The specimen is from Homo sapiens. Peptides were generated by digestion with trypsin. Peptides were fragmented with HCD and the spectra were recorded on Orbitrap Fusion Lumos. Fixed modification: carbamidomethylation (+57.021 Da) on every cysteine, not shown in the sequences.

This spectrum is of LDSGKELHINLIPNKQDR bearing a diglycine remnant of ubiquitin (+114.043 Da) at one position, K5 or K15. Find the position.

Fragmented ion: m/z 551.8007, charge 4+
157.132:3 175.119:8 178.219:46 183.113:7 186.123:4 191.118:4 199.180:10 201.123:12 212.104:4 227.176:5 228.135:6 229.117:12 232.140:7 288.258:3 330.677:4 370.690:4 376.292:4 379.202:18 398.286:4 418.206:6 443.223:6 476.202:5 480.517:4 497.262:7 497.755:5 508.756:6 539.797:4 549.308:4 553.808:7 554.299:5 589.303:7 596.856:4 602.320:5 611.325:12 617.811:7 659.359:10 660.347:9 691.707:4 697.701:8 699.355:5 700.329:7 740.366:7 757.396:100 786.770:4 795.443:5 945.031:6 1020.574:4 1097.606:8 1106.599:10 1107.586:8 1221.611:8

The signal assigned to y6²⁺ at 379.202, b10²⁺ at 611.325 and y6 at 757.396 is compatible with K5 and not with K15. The position is K5, as in LDSGK(+114.04)ELHINLIPNKQDR.

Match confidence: very strong
Fragment assignments:
| m/z | ion |
|---|---|
| 175.12 | y1 |
| 199.18 | internal LI-CO |
| 201.12 | a2 |
| 212.10 | internal PN |
| 227.18 | internal LI |
| 228.14 | internal IN |
| 229.12 | b2 |
| 330.68 | y5²⁺ |
| 370.69 | y6-NH3²⁺ |
| 379.20 | y6²⁺ |
| 418.21 | y3 |
| 497.76 | b8²⁺ |
| 549.31 | y9²⁺ |
| 554.30 | b9²⁺ |
| 602.32 | b10-H2O²⁺ |
| 611.33 | b10²⁺ |
| 659.36 | y16³⁺ |
| 660.35 | y5 |
| 697.70 | y17³⁺ |
| 740.37 | y6-NH3 |
| 757.40 | y6 |
| 795.44 | y13²⁺ |
| 945.03 | y15²⁺ |
| 1097.61 | y9 |
| 1107.59 | b9 |
| 1221.61 | b10 |